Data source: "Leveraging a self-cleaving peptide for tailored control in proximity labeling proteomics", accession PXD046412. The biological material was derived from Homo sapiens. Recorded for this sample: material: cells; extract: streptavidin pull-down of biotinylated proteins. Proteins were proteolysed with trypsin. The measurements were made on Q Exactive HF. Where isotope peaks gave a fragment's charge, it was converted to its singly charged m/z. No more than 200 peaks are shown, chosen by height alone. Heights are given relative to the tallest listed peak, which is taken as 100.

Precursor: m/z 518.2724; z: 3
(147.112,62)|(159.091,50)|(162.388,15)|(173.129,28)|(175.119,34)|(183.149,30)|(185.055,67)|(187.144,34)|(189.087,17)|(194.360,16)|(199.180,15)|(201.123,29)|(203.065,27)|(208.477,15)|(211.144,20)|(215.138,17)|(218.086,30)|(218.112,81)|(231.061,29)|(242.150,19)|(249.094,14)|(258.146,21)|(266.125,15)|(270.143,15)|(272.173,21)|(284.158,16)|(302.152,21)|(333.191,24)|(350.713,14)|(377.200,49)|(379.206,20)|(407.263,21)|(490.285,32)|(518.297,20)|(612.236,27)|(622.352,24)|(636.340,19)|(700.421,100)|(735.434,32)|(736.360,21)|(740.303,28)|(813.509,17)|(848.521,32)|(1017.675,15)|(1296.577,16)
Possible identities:
#1 DDMIHQLPLLTEK (firm, 99%)
PTMs: none
Formula: C68H113N17O22S
Precursor error: -0.8 ppm
Share of listed intensity explained: 35%
Cleavages seen: 7 of 12
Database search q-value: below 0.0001
From protein: Nuclear pore complex protein Nup205 (NUP205, Q92621)
Protein's organism: Homo sapiens
Order taken from the database: M3-H5, P8-L9, T11-E12
Matched peaks: 147.112 y_1, 203.065 a_2, 231.061 b_2, 258.146 y_2-H2O, 350.713 y_6^2, 377.200 y_3, 379.206 int(IHQ), 407.263 y_7^2, 490.285 y_4, 612.236 b_5, 700.421 y_6, 740.303 b_6, 813.509 y_7